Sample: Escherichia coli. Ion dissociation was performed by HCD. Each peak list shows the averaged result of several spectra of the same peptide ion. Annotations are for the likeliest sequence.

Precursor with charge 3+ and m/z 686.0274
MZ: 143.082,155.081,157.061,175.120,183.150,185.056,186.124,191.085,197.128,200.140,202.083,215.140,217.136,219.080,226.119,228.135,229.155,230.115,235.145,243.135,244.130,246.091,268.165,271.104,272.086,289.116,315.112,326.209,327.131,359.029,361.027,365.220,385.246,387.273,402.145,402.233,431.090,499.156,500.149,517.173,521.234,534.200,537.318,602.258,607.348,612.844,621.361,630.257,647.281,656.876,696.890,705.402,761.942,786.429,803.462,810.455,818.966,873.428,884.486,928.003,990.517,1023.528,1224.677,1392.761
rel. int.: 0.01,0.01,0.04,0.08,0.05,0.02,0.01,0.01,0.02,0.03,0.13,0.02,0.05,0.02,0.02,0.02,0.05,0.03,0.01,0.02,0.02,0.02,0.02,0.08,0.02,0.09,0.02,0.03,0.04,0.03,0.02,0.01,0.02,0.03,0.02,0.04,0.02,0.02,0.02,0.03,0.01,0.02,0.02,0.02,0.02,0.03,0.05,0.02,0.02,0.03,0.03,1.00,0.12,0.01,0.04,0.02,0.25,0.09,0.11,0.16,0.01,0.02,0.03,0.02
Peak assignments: y(1) (175.120); b(2)-NH3 (185.056); int SM-CO (191.085); int NI-CO (200.140); b(2) (202.083); int SM (219.080); int NI (228.135); int MN (246.091); b(3)-H2O (271.104); b(3)-NH3 (272.086); b(3) (289.116); y(3) (387.273); b(4)-H2O (402.145); y(6)²⁺ (402.233); b(5)-NH3 (517.173); b(5) (534.200); int PAPLLD (607.348); y(10)-NH3²⁺ (612.844); y(10)²⁺ (621.361); b(6)-NH3 (630.257); b(6) (647.281); y(11)²⁺ (656.876); y(12)-NH3²⁺ (696.890); y(12)²⁺ (705.402); y(13)²⁺ (761.942); y(6)-NH3 (786.429); y(6) (803.462); y(14)-NH3²⁺ (810.455); y(14)²⁺ (818.966); y(15)²⁺ (884.486); y(16)²⁺ (928.003); y(10)-NH3 (1224.677); y(12)-NH3 (1392.761)
Interpretation: SNSMNIPAPLLDRMEVIR
Confidence: firm
PTMs: none; Elemental formula: C87H150N26O27S2; Monoisotopic mass: 2055.0605 Da; Share of listed intensity explained: 77%; Source protein: Lon protease (lon, P0A9M0); Location: 472-489; Order taken from the database: S1-N2, P9-D12, R13-E15, V16-I17